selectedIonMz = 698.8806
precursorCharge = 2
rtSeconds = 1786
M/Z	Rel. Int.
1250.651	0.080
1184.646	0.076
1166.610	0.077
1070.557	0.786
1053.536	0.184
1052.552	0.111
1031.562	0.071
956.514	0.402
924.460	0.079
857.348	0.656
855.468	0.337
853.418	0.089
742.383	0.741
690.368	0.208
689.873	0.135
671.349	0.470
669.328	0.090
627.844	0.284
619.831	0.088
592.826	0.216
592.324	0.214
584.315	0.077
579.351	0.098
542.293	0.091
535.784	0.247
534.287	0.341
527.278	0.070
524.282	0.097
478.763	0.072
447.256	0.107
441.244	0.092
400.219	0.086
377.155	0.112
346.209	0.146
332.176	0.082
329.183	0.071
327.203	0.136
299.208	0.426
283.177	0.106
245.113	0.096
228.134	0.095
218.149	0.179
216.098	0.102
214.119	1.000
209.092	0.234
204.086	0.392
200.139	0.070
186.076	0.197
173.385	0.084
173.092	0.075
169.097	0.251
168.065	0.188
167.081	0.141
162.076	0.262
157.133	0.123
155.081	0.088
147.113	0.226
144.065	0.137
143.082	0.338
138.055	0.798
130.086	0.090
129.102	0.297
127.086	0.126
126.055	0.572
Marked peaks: y1-H2O = 129.102, y1-NH3 = 130.086, b2 = 143.082, y1 = 147.113, y2-H2O = 200.139, b3 = 214.119, int. NT = 216.098, y2 = 218.149, int. IN = 228.134, a4 = 299.208, b4 = 327.203, y4-NH3 = 329.183, y4 = 346.209, int. AINT = 400.219, b5 = 441.244, y5 = 447.256, y10 2+ = 478.763, b6-H2O = 524.282, y6 = 534.287, y11 2+ = 535.784, b6 = 542.293, y12 2+ = 592.324, y12 2+ M+1 = 592.826, y13 2+ = 627.844, y7 = 671.349, parent-H2O 2+ = 689.873, parent-NH3 2+ = 690.368, y8 = 742.383, y9 = 855.468, y10 = 956.514, y11-H2O = 1052.552, y11-NH3 = 1053.536, y11 = 1070.557, y12-NH3 = 1166.610, b14 = 1250.651
Peptide call: AAAINTIAHSTGAAK (99%)
PTMs: none
Calculated mass: 1395.7470 Da
Error: -0.3 ppm
Matched intensity: 61%
Bond coverage: 12 of 14
Measured neutral mass: 1395.747 Da

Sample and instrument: Label-free metaproteomics of stool microbes from healthy volunteers and ulcerative colitis patients, run in parallel with 16S rRNA sequencing, to find proteins differing between the groups. A subset of samples was also enriched with a biotinylated fluorophosphonate probe to profile active serine hydrolases. Experimental condition: organism: human gut microbiota; material: fecal microbes (stool). Peptides were produced with trypsin as the protease. For these measurements the instrument was Orbitrap Fusion and fragmentation was done by HCD.